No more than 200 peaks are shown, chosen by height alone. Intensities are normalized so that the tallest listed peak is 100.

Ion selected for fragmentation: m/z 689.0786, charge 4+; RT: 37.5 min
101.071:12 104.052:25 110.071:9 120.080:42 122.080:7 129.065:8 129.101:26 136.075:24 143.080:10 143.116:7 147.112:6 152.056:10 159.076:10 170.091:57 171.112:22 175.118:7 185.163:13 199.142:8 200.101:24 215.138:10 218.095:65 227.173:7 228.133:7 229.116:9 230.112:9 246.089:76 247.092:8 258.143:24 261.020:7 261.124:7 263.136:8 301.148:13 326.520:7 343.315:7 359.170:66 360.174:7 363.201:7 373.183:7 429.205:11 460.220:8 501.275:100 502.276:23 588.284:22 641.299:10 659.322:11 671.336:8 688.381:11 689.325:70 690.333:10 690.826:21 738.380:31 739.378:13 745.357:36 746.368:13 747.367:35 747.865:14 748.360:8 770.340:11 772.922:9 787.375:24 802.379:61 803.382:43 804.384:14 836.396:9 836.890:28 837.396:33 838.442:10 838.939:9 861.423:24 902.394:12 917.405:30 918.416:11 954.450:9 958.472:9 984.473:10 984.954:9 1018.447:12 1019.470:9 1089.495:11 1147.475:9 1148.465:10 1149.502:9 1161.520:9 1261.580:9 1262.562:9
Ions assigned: no ion series assigned
Putative peptide: none found

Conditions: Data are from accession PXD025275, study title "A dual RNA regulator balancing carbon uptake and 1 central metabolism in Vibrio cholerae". Sample origin: Vibrio cholerae O1 biovar El Tor str. N16961. Experimental condition: material: cell lysate immunoprecipitate; genotype: wild type with SPA-tagged vcdP over-expression plasmid; treatment: anti-FLAG pull-down; medium: LB; time: mid-log phase. Digestion was done with trypsin. Fragment spectra were generated by HCD and measured on Q Exactive Plus.